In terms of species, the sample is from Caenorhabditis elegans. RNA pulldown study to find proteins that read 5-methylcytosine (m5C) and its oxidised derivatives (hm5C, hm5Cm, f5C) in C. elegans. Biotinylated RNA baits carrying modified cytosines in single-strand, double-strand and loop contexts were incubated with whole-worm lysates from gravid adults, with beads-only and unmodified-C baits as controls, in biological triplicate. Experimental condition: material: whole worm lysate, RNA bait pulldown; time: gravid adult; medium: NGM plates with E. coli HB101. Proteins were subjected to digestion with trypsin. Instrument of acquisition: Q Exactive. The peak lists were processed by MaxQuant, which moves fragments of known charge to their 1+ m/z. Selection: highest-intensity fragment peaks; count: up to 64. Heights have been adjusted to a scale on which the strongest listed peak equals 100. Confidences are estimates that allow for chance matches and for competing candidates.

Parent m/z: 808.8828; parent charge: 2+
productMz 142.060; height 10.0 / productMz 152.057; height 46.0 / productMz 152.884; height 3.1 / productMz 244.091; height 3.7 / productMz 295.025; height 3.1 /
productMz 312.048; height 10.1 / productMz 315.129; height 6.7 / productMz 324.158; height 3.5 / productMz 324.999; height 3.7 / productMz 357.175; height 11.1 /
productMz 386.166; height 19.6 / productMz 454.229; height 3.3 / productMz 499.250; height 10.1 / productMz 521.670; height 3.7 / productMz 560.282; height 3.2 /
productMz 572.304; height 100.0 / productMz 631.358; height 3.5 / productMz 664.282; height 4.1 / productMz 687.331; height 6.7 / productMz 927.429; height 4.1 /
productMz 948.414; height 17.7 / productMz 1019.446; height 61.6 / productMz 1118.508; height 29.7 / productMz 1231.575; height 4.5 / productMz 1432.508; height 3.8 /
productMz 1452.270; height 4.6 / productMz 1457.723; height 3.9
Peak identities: 572.304 (y6), 687.331 (y7), 948.414 (y9), 1019.446 (y10), 1118.508 (y11), 386.166 (b5), 499.250 (b6), 244.091 (GGE internal), 315.129 (AGGE internal), 357.175 (GGEL internal)
Hits:
1) AAGGELVATC(cam)DPGAAEK - 90%
Molecular formula: C66H109N19O26S | Theoretical neutral mass: 1615.7512 Da | Matched intensity: 69% | Cleavages seen: 6 of 16 | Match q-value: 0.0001 | Source protein: rRNA methyltransferase 1, mitochondrial (CELE_Y45F3A.9, Q9XWY8) | Position in protein: 203-219